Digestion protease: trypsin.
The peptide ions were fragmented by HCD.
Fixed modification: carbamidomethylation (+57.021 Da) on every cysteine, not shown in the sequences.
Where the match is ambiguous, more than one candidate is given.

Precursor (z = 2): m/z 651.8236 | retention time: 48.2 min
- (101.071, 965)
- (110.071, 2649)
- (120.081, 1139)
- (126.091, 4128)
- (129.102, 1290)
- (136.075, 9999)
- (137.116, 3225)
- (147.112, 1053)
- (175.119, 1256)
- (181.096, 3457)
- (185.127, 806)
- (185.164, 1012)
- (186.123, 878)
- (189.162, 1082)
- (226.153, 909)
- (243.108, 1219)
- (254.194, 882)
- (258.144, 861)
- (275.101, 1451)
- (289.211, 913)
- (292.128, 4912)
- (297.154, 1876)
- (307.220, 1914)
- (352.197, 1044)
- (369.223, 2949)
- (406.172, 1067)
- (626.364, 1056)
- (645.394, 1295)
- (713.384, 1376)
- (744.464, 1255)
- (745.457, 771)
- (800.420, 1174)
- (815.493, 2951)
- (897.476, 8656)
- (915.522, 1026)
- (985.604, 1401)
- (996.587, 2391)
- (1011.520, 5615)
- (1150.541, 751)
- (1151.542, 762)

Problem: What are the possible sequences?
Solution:
1. YQNPSSGSLPPR, confident, 99%

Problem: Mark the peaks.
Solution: immonium Q = 101.071; immonium Y = 136.075; y1 = 175.119; internal QN = 243.108; internal GSL = 258.144; b2-NH3 = 275.101; b2 = 292.128; y3-NH3 = 352.197; y3 = 369.223; b3 = 406.172; y6 = 626.364; y7 = 713.384; y8 = 800.420; y9 = 897.476; y10 = 1011.520

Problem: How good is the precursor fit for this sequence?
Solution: By calculation the m/z is 651.8255, which means an error of -2.9 ppm.